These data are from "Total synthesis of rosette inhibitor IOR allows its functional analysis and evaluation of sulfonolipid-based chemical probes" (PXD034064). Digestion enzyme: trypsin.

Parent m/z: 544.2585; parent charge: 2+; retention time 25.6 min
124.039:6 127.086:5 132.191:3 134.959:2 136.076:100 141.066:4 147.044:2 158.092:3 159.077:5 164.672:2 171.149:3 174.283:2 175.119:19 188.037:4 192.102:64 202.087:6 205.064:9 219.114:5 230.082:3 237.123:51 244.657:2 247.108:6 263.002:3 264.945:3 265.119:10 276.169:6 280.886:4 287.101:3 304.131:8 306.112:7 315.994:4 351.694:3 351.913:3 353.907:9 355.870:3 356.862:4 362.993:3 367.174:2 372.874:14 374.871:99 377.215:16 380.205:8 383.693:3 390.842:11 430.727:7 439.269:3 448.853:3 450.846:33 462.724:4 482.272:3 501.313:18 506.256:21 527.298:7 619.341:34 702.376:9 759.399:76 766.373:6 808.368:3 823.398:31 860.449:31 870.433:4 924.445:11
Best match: YTGM[Oxidation]LETTR (prob. 99%)
Mods: oxidation on M4
Molecular formula: C45H74N12O17S
Error: +0.8 ppm
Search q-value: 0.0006
Observed mass: 1086.502 Da
Order not fixed by the main ion series: none
Annotated peaks:
Imm-Y	136.076
y1-NH3	158.092
y1	175.119
a2	237.123
b2-H2O	247.108
b2	265.119
y2	276.169
b3-H2O	304.131
internal-TGM[Oxidation]	306.112
y6-CH4SO++	351.694
y3	377.215
y6++	383.693
y8-CH4SO++	430.727
y8++	462.724
y4	506.256
y5	619.341
y6-CH4SO	702.376
y7-CH4SO	759.399
y6	766.373
y7	823.398
y8-CH4SO	860.449
y8	924.445